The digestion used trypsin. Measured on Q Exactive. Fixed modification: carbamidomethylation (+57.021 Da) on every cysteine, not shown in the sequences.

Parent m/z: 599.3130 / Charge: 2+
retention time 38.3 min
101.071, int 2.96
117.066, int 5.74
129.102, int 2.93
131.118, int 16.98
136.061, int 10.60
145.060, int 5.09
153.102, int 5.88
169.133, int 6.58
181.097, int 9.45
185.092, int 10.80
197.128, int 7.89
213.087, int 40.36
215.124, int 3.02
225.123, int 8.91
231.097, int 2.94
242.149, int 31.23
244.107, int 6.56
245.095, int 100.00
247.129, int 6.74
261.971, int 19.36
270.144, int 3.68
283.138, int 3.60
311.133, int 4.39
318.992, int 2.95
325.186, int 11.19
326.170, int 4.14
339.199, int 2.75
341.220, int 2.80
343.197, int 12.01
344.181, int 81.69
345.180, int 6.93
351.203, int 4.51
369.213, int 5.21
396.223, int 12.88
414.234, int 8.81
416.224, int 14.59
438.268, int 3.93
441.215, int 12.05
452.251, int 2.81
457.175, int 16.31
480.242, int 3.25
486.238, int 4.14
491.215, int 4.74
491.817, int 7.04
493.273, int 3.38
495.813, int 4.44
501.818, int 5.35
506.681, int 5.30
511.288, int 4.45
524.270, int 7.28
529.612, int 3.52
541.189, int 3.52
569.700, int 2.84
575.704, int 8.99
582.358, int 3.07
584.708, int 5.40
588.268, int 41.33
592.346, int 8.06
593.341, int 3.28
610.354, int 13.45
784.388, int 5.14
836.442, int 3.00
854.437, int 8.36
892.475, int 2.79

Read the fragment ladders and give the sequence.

The precursor appears at m/z 599.3130 with charge 2+; its neutral mass is 1196.611 Da.

y-ion ladder, read starting at the C-terminus, from H2O plus a proton (19.018):
y2 247.129: +228.111 = tentatively D + L/I, or E + V, or M + P, order unknown
y3 344.181: +97.052 = P
y4 491.215: +147.034 = M(+15.99)
y5 588.268: +97.053 = P
y7 784.388: +196.120 = tentatively P + V, order unknown
Last y ion to MH+: 413.23 = an unread stretch

Take a proton (1.007) as the start and read the b series from the N-terminus:
b2 242.149: +241.142 = tentatively L/I + Q, order unknown
b3 343.197: +101.048 = T
b4 414.234: +71.037 = A
b5 511.288: +97.054 = P
b6 610.354: +99.066 = V
b8 854.437: +244.083 = tentatively D + E, or M(+15.99) + P, order unknown
What is left from the last b ion to MH+ less water: 325.17 = an unread stretch

From these steps alone: <241.142>TAPVPM[Oxidation]P<228.111>.

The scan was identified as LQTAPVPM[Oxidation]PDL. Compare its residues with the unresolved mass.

241.142 = LQ (calculated 241.143)
228.111 = DL (calculated 228.111)
The whole peptide comes to 1196.611 Da, against 1196.611 measured.

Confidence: confident
Labelled peaks:
- 101.071: imm(Q)
- 225.123: b2-NH3
- 242.149: b2
- 247.129: y2
- 270.144: int TAP
- 325.186: b3-H2O
- 326.170: b3-NH3
- 343.197: b3
- 344.181: y3
- 369.213: int TAPV
- 396.223: b4-H2O
- 414.234: b4
- 441.215: int PVPM[Oxidation]
- 457.175: int PM[Oxidation]PD
- 491.215: y4
- 493.273: b5-H2O
- 511.288: b5
- 524.270: y5-CH4SO
- 582.358: a6
- 588.268: y5
- 592.346: b6-H2O
- 610.354: b6
- 784.388: y7
- 854.437: b8
- 892.475: y9-CH4SO